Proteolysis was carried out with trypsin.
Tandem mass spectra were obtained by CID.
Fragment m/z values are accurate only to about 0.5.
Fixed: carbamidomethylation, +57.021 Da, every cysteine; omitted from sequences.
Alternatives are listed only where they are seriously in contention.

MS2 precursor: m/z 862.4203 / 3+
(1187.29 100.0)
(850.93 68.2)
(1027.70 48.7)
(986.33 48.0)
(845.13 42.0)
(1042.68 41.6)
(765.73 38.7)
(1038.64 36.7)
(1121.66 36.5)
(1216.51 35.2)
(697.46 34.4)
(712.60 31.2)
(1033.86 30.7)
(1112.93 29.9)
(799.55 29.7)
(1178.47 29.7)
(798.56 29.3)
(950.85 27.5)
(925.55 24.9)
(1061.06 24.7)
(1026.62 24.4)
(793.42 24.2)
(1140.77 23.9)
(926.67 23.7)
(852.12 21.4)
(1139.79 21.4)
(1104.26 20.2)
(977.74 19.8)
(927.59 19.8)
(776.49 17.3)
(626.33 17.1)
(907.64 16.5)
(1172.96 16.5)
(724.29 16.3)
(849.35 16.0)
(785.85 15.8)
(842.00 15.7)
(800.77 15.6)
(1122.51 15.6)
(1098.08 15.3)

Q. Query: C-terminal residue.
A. Lysine, written K.

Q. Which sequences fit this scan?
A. VLMSALANAEHNYDMNTDELVVK[+8.0142] [99%]

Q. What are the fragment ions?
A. y8 at 925.55; y16²⁺ at 950.85; y17²⁺ at 986.33; y18²⁺ at 1042.68; y20²⁺ at 1121.66; y21²⁺ at 1187.29; b12²⁺ at 626.33; b14²⁺ at 765.73; b22²⁺ at 1216.51; y13²⁺ or y7-H2O at 793.42

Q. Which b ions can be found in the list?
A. b12, b14 and b22.